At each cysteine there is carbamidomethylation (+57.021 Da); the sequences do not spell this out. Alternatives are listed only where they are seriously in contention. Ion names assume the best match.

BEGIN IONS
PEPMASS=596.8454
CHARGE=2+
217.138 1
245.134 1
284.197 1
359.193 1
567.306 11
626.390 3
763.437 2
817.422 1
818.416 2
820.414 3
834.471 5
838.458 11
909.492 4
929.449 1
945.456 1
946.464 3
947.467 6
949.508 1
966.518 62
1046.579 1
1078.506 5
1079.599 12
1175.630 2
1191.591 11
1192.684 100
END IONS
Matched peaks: 284.197 = b(3), 567.306 = y(4), 626.390 = b(6), 838.458 = y(6), 909.492 = y(7), 966.518 = y(8), 1046.579 = b(9), 1079.599 = y(9), 1192.684 = prec
First choice: IIGAGK(+86.04)PWHK [probable]
Calculated mass: 1191.6764 Da; Explained intensity: 81%; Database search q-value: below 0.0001; Observed mass: 1191.676 Da; Order not fixed by the main ion series: G5-K6, P7-H9

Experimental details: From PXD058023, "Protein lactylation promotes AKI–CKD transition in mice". This one is from Mus musculus. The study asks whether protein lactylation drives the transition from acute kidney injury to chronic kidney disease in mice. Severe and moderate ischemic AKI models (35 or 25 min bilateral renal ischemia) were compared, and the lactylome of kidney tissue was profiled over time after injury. Recorded for this sample: material: kidney. Proteolytic enzyme: trypsin. What were the spectra measured on? timsTOF Pro. Fragments with a clear isotope pattern were recalculated as singly charged ions.